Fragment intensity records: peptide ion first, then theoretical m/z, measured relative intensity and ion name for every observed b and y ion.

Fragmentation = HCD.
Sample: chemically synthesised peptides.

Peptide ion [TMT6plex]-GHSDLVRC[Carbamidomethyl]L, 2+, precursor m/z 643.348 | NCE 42
132.102 <3> = y1, 287.192 <20> = b1, 292.133 <22> = y2, 313.658 <91> = b4 2+, 370.200 <28> = b5 2+,
419.735 <5> = b6 2+, 424.251 <17> = b2, 448.234 <10> = y3, 497.785 <14> = b7 2+, 511.283 <5> = b3,
547.302 <32> = y4, 577.801 <5> = b8 2+, 626.310 <100> = b4, 660.386 <49> = y5, 739.394 <28> = b5,
775.413 <5> = y6, 838.462 <14> = b6, 862.445 <14> = y7

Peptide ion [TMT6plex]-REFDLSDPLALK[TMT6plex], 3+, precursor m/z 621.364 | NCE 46
193.639 <5> = b1 2+, 258.161 <11> = b2 2+, 331.695 <6> = b3 2+, 376.276 <51> = y1, 386.271 <7> = b1,
389.208 <100> = b4 2+, 445.750 <5> = b5 2+, 489.266 <11> = b6 2+, 489.360 <35> = y2, 515.314 <2> = b2,
546.780 <40> = b7 2+, 560.397 <47> = y3, 595.306 <4> = b8 2+, 662.382 <4> = b3, 673.481 <12> = y4,
770.534 <11> = y5, 777.409 <28> = b4, 890.493 <3> = b5, 977.525 <3> = b6, 1092.552 <18> = b7

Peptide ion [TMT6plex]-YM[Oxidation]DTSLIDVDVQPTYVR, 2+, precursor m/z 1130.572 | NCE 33
175.119 <31> = y1, 274.187 <8> = y2, 393.234 <42> = b1, 437.251 <8> = y3, 540.269 <8> = b2,
635.351 <35> = y5, 655.296 <31> = b3, 756.344 <4> = b4, 763.410 <15> = y6, 843.376 <12> = b5,
862.478 <100> = y7, 956.460 <12> = b6, 977.505 <15> = y8, 1069.544 <8> = b7, 1076.573 <65> = y9,
1184.571 <19> = b8, 1191.600 <19> = y10, 1304.684 <12> = y11, 1398.666 <8> = b10, 1417.769 <8> = y12,
1504.801 <8> = y13, 1605.848 <12> = y14

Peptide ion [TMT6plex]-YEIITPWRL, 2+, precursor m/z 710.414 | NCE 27
288.203 <4> = y2, 393.234 <31> = b1, 522.276 <47> = b2, 571.335 <20> = y4, 635.360 <25> = b3,
644.866 <100> = b8 2+, 672.383 <24> = y5, 748.444 <33> = b4, 785.467 <20> = y6, 849.492 <59> = b5,
898.551 <29> = y7, 1027.594 <18> = y8

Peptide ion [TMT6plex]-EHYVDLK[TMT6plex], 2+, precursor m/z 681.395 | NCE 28
359.213 <44> = b1, 376.276 <21> = y1, 489.360 <100> = y2, 496.272 <24> = b2, 502.292 <14> = y6 2+,
604.387 <19> = y3, 659.335 <21> = b3, 703.455 <25> = y4, 758.403 <15> = b4, 866.518 <20> = y5,
873.430 <64> = b5, 986.514 <7> = b6, 1003.577 <24> = y6

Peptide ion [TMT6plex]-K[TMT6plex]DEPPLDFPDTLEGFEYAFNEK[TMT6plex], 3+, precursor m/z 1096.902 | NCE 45
294.218 <5> = b1 2+, 351.731 <100> = b2 2+, 376.276 <39> = y1, 416.252 <41> = b3 2+, 419.237 <1> = y5 2+,
464.779 <51> = b4 2+, 505.318 <19> = y2, 513.305 <10> = b5 2+, 569.847 <11> = b6 2+, 587.428 <18> = b1,
619.361 <24> = y3, 627.361 <96> = b7 2+, 700.895 <10> = b8 2+, 702.455 <87> = b2, 749.421 <3> = b9 2+,
766.430 <23> = y4, 806.935 <6> = b10 2+, 831.498 <40> = b3, 837.467 <18> = y5, 857.459 <2> = b11 2+,
928.550 <7> = b4, 1000.530 <10> = y6, 1129.573 <7> = y7, 1138.687 <4> = b6, 1253.714 <40> = b7,
1276.641 <2> = y8, 1333.663 <5> = y9, 1400.783 <6> = b8, 1462.705 <2> = y10

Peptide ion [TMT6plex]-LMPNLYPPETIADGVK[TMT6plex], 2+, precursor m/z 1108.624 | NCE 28
343.254 <24> = b1, 376.276 <21> = y1, 474.295 <75> = b2, 532.366 <64> = y3, 628.358 <15> = y10 2+,
647.393 <5> = y4, 685.390 <7> = b4, 718.430 <7> = y5, 798.474 <26> = b5, 831.514 <2> = y6,
871.980 <6> = y14 2+, 932.561 <6> = y7, 937.500 <5> = y15 2+, 961.538 <100> = b6, 1058.591 <4> = b7,
1158.657 <8> = y9, 1255.710 <89> = y10, 1284.686 <2> = b9, 1418.773 <13> = y11, 1498.818 <2> = b11,
1531.857 <2> = y12, 1569.855 <2> = b12, 1645.900 <2> = y13, 1684.882 <10> = b13, 1742.953 <12> = y14